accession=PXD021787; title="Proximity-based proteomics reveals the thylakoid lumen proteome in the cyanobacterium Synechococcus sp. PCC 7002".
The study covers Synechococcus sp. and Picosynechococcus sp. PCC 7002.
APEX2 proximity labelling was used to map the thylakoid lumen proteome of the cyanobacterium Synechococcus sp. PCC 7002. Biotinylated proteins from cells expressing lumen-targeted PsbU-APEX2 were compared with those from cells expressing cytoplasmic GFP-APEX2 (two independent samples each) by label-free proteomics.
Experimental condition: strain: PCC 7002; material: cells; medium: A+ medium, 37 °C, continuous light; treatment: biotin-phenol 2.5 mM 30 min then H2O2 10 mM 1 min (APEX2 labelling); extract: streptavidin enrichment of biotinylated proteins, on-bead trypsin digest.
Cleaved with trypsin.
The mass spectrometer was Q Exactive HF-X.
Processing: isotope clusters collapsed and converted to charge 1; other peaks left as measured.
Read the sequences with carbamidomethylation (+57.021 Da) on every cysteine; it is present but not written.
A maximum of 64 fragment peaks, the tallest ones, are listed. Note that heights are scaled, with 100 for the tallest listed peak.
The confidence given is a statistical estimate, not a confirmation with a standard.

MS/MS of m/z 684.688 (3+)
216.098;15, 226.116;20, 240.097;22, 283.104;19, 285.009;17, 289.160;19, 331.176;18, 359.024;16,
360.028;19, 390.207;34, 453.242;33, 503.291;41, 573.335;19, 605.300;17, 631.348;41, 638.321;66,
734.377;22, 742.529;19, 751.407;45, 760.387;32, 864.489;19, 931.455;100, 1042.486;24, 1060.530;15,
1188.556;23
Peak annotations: y8 = 931.455; b6 = 638.321; b7 = 751.407; y5 = 631.348; y4 = 503.291; y3 = 390.207; b4 = 453.242; y6 = 760.387; y9-NH3 = 1042.486; y10 = 1188.556; b7-NH3 = 734.377; PQ internal = 226.116; b8 = 864.489; y2 = 289.160; TN internal = 216.098
Peptide: NPQLNALLEQGNEQLTNR
Probability: 0.99
Elemental formula: C85H142N28O31 | Intensity explained: 75% | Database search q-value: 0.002 | Precursor neutral mass: 2051.042 Da | Order taken from the database: N1-L4, N5-A6, E9-Q10, G11-N12, N17-R18